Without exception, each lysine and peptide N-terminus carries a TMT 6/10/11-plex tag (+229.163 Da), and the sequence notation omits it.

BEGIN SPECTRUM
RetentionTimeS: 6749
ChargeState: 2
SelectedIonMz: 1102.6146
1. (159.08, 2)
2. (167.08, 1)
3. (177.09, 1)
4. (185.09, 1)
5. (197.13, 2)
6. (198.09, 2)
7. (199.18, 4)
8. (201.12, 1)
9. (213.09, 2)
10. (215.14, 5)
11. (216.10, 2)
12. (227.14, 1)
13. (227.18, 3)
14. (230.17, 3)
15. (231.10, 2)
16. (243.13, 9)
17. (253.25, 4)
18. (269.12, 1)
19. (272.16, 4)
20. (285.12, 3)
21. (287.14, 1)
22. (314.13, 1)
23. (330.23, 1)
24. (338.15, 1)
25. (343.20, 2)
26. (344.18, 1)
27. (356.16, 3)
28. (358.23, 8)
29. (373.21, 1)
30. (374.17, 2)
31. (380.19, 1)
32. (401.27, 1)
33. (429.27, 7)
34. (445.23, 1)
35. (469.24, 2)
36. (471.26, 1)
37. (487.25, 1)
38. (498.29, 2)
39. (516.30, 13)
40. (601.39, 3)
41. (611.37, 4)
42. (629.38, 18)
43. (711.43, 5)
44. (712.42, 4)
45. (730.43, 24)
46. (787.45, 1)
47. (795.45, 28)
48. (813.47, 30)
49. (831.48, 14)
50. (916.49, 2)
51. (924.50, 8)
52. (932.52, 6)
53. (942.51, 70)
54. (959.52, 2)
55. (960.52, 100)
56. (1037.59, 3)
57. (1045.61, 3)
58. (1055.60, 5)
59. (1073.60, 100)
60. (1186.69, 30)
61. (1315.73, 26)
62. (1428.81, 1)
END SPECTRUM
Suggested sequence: QASITTELIEIISGASALTG [secure]
Mods: only the fixed ones; Molecular formula: C93[13C]4H167N22[15N]O34; Theoretical neutral mass: 2203.2150 Da; Error: -0.2 ppm; Backbone bonds with an ion: 12 of 19; Source protein: ATP synthase subunit gamma, mitochondrial (KIW84_040333, A0A9D4X9X4); Precursor neutral mass: 2203.215 Da
What each peak is: 177.09 y2 +TG; 358.23 b1 +Q; 429.27 b2 +A; 516.30 b3 +S; 629.38 b4 +I; 730.43 b5 +T; 831.48 b6 +T; 960.52 b7 +E; 1073.60 b8 +L; 1186.69 b9 +I; 1315.73 b10 +E; 1428.81 b11 +I; 159.08 y2-H2O; 272.16 y3-H2O; 343.20 y4-H2O; 498.29 b3-H2O; 611.37 b4-H2O; 712.42 b5-H2O; 813.47 b6-H2O; 942.51 b7-H2O; 1055.60 b8-H2O; 330.23 a1; 401.27 a2; 601.39 a4; 932.52 a7; 1045.61 a8; 197.13 IT-H2O internal; 198.09 SGA-H2O internal; 199.18 LI-CO internal; 201.12 SI internal; 213.09 TE-H2O internal; 215.14 IT internal; 216.10 SGA internal; 227.18 LI internal; 231.10 TE internal; 243.13 EL internal; 287.14 GASA internal; 344.18 TEL internal; 373.21 ASIT internal; 445.23 ITTE internal; 230.17 whole tag

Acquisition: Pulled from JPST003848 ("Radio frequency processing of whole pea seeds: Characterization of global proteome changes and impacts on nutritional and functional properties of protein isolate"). The sample comes from Lathyrus oleraceus subsp. oleraceus. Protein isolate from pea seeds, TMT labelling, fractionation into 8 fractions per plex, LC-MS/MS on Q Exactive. Recorded for this sample: material: seed protein isolate. The sample was digested using trypsin. The measurements were made on Q Exactive.